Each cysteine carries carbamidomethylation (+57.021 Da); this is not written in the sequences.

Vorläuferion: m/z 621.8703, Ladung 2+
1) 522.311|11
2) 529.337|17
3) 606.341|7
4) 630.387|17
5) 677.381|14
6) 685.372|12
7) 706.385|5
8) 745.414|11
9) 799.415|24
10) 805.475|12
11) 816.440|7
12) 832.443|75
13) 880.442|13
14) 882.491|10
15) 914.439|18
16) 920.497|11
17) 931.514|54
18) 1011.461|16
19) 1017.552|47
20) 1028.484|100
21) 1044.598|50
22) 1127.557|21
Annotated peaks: 529.34 is y(5); 630.39 is y(6); 745.41 is y(7); 832.44 is y(8); 931.51 is y(9); 1044.60 is y(10)
Candidate: VVIVSDTPSVVK
P(correct): 0.99
Lower-ranked matches: nothing close
Elemental formula: C56H99N13O18; Theoretical neutral mass: 1241.7231 Da; Matched intensity: 41%; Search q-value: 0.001; Observed mass: 1241.726 Da; Residues the ladder does not order: P8-K12
Apparently also in the isolation window: IVNDNYLYAR, charge 2, m/z 620.82; its peaks: 685.37 is y(5); 799.42 is y(6); 914.44 is y(7); 1028.48 is y(8); 1127.56 is y(9)

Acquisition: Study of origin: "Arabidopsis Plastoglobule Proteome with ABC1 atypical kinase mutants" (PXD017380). Biological source: Arabidopsis thaliana. Protease: trypsin. Mass spectrometer: Q Exactive.